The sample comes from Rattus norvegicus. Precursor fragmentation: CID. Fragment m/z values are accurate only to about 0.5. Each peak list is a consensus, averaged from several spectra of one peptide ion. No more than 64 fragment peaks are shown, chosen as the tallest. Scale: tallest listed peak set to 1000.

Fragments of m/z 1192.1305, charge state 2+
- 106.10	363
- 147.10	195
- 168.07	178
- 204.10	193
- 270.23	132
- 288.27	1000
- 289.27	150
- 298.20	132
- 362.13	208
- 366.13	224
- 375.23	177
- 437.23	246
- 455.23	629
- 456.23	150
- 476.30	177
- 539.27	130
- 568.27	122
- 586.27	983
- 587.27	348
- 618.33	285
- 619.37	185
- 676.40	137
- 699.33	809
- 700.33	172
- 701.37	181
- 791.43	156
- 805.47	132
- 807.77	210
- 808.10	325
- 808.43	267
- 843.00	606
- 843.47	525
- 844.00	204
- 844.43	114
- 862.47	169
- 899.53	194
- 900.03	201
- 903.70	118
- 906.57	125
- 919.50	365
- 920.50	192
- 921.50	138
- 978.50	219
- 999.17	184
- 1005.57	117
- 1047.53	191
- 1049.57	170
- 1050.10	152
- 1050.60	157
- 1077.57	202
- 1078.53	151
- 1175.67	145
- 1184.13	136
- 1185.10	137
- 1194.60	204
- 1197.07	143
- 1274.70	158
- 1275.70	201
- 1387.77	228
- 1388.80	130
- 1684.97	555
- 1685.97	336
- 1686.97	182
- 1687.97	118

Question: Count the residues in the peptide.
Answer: 22 residues in total.

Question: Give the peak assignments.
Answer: 288.27 -> y2 +LR | 375.23 -> y3 +S | 476.30 -> y4 +T | 676.40 -> y6 +SL | 791.43 -> y7 +D | 862.47 -> y8 +A | 919.50 -> y9 +G | 1274.70 -> y12 +NQL | 1387.77 -> y13 +L | 1684.97 -> y16 +PSI | 843.00 -> y16^2 | 899.53 -> y17^2 +L | 455.23 -> b4 | 586.27 -> b5 +M | 699.33 -> b6 +L | 270.23 -> y2-H2O | 437.23 -> b4-H2O | 568.27 -> b5-H2O | 978.50 -> b9-H2O | 298.20 -> a3 | 456.23 -> b4 iso1 | 587.27 -> b5 iso1 | 700.33 -> b6 iso1 | 920.50 -> y9 iso1 | 1388.80 -> y13 iso1 | 1685.97 -> y16 iso1

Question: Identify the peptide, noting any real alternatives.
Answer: Q(-17.03)LTEMLPSILNQLGADSLTSLR
Probability correct: 99%

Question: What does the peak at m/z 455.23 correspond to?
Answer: The identity of the m/z 455.23 peak is b4: the first 4 residues (QLTE), charge 1+.

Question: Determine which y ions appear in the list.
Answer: y2, y3, y4, y6, y7, y8, y9, y12, y13, y16 and y17.

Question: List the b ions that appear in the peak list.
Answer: b4, b5 and b6.